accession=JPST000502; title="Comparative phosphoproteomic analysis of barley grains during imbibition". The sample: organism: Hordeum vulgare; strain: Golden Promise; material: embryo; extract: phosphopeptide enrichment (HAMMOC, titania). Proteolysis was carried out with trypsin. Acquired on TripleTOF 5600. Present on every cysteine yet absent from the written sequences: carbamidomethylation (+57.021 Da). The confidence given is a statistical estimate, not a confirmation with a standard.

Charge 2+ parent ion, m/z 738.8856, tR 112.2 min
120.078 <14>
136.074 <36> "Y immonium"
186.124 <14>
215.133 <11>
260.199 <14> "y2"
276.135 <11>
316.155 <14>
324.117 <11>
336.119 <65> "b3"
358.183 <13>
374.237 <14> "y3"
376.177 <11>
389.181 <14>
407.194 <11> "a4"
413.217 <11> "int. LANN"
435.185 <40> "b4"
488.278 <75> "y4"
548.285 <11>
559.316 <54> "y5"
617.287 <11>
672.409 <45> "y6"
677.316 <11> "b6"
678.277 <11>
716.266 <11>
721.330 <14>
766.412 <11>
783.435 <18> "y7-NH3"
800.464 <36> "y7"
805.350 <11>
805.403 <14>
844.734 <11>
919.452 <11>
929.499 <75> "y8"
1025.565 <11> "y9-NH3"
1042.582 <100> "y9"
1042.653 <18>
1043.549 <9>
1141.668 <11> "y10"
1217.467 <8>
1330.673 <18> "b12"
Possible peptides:
1. GDYVLEQLANNLK - 99%
PTMs: none; Formula: C65H105N17O22; Bonds covered: 10 of 12; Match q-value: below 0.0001